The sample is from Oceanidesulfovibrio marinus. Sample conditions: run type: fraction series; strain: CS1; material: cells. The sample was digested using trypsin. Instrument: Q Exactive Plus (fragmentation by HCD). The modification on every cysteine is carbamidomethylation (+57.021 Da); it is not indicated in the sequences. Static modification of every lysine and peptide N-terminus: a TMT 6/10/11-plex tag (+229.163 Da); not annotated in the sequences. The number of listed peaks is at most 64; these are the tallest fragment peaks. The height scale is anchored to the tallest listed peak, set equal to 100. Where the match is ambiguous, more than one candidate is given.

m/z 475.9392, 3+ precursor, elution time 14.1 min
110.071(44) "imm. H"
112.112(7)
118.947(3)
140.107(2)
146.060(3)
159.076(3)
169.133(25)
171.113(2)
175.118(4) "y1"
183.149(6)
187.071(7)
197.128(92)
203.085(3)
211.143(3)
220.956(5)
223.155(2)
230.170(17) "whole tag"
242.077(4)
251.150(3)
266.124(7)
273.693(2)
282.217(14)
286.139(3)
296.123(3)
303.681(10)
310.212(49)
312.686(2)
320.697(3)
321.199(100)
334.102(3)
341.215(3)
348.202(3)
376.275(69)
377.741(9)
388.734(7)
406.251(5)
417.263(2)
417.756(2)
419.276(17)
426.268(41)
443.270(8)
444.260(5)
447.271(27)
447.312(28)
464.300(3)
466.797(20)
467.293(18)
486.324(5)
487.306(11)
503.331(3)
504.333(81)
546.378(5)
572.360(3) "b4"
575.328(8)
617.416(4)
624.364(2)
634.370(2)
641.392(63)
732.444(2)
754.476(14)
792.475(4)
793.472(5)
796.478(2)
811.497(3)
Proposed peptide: AVTAVDQHTVR (about even)